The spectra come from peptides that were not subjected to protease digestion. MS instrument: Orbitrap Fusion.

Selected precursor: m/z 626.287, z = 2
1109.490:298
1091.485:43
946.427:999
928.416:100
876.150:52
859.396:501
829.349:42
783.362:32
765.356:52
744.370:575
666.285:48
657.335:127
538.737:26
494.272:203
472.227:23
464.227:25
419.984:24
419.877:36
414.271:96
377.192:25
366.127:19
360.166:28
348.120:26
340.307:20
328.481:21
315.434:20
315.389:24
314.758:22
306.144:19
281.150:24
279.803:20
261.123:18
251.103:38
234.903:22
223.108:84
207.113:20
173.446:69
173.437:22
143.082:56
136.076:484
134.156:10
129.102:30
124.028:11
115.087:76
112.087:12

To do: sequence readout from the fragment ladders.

Since the precursor at m/z 626.287 has charge 2+, its neutral mass is 1250.559 Da.

Start at 19.018 (water plus a proton) and follow the y series from the C-terminus:
y2 281.150: +262.132 = a gap that fits V + Y (order open)
y4 494.272: +213.122 = a gap that fits G + R, or N + V (order open)
y5 657.335: +163.063 = Y
y6 744.370: +87.035 = S
y7 859.396: +115.026 = D
y8 946.427: +87.031 = S
y9 1109.490: +163.063 = Y
Taking the last y ion from MH+ leaves 142.08 = a mass that would fit A + A

b series (read from the N-terminus; start 1.007, a proton):
b2 143.082: +142.075 = a mass that would fit A + A
b3 306.144: +163.062 = Y

Reading, N- to C-terminus: <142.075>YSDSY<213.122><262.132> (unresolved stretches are given as masses).

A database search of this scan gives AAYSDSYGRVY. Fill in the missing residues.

Gap 142.075 -> AA (142.074)
Gap 213.122 -> GR (213.123)
Gap 262.132 -> VY (262.132)
Total: 1250.557 Da calculated, 1250.559 Da from the precursor.

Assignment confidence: 99%
Assignments: imm(R-NH3) (112.087), a2 (115.087), imm(Y) (136.076), b2 (143.082), int(YS-CO) (223.108), int(YS) (251.103), y2 (281.150), b3 (306.144), int(YGR) (377.192), int(SYGR) (464.227), y4 (494.272), y5 (657.335), y6 (744.370), y7 (859.396), y8-H2O (928.416), y8 (946.427), y9-H2O (1091.485), y9 (1109.490)